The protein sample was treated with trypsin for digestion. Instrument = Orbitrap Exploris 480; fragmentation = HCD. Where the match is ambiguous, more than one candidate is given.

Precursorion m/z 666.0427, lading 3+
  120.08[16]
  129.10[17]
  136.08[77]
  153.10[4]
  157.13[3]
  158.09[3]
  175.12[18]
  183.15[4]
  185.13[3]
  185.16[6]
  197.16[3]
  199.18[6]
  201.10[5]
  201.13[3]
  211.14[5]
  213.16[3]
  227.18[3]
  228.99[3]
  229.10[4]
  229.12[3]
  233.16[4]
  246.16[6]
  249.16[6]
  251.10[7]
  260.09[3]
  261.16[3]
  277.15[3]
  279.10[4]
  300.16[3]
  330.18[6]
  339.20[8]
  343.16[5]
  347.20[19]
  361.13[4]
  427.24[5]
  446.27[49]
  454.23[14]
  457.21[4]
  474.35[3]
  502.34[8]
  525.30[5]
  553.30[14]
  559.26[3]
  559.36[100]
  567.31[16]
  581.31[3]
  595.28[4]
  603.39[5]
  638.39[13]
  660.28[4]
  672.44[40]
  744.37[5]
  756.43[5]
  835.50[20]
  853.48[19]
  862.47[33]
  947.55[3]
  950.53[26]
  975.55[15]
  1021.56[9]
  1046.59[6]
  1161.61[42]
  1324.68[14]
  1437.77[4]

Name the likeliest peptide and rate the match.
KIFITSGDLADYIIVTAR - very strong

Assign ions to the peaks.
175.12 [y1], 246.16 [y2], 347.20 [y3], 446.27 [y4], 559.36 [y5], 672.44 [y6], 835.50 [y7], 950.53 [y8], 1021.56 [y9], 502.34 [b4], 603.39 [b5], 862.47 [b8], 975.55 [b9], 1046.59 [b10], 1161.61 [b11], 581.31 [b11^2], 1324.68 [b12], 1437.77 [b13], 158.09 [y1-NH3], 330.18 [y3-NH3], 947.55 [a9], 157.13 [internal LA-CO], 185.13 [internal LA], 185.16 [internal IV-CO], 199.18 [internal II-CO], 213.16 [internal IV], 227.18 [internal II], 233.16 [internal IF-CO], 249.16 [internal YI-CO], 251.10 [internal DY-CO], 260.09 [internal SGD], 261.16 [internal IF], 277.15 [internal YI], 279.10 [internal DY], 300.16 [internal DLA], 361.13 [internal TSGD], 120.08 [F immonium], 136.08 [Y immonium]

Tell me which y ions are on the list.
y1, y2, y3, y4, y5, y6, y7, y8 and y9.